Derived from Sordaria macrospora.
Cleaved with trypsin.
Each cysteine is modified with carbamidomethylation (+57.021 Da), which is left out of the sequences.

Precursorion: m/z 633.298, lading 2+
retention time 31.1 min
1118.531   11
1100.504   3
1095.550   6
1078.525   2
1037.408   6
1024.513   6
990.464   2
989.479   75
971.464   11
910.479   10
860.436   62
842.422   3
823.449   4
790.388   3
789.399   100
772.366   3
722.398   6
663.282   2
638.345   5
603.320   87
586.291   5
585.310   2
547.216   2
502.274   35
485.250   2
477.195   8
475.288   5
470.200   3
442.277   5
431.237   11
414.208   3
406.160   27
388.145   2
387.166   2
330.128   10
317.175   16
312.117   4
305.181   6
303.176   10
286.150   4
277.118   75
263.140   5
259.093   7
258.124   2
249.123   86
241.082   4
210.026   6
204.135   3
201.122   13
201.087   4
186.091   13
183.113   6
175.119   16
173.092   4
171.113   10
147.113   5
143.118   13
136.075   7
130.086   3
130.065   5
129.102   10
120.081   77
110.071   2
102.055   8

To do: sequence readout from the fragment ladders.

The precursor m/z of 633.298 at charge 2+ translates to a neutral mass of 1264.581 Da.

Starting from water plus a proton (19.018), the y series reads from the C-terminus:
y1 175.119: +156.101 = R
y2 303.176: +128.057 = Q
y3 431.237: +128.061 = Q
y4 502.274: +71.037 = A
y5 603.320: +101.046 = T
y6 789.399: +186.079 = W
y7 860.436: +71.037 = A
y8 989.479: +129.043 = E
y9 1118.531: +129.052 = E
Gap between the last y ion and the whole peptide (MH+): 147.06 = F

From a start of one proton (1.007), the b ions read from the N-terminal end:
b2 277.118: +276.111 = a gap consistent with E + F
b3 406.160: +129.042 = E
b4 477.195: +71.035 = A
b5 663.282: +186.087 = W

The matched peptide reads FEEAWTAQQR and has a calculated mass of 1264.584 Da.

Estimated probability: 99%
Peaks accounted for:
m/z 102.06: imm. E
m/z 120.08: imm. F
m/z 173.09: TA internal
m/z 175.12: y1
m/z 201.09: EA internal
m/z 241.08: EE-18 internal
m/z 249.12: a2
m/z 258.12: AW internal
m/z 259.09: EE internal
m/z 277.12: b2
m/z 286.15: y2-17
m/z 303.18: y2
m/z 312.12: EEA-18 internal
m/z 330.13: EEA internal
m/z 387.17: EAW internal
m/z 388.15: b3-18
m/z 406.16: b3
m/z 414.21: y3-17
m/z 431.24: y3
m/z 477.20: b4
m/z 485.25: y4-17
m/z 502.27: y4
m/z 585.31: y5-18
m/z 586.29: y5-17
m/z 603.32: y5
m/z 663.28: b5
m/z 772.37: y6-17
m/z 789.40: y6
m/z 842.42: y7-18
m/z 860.44: y7
m/z 971.46: y8-18
m/z 989.48: y8
m/z 1100.50: y9-18
m/z 1118.53: y9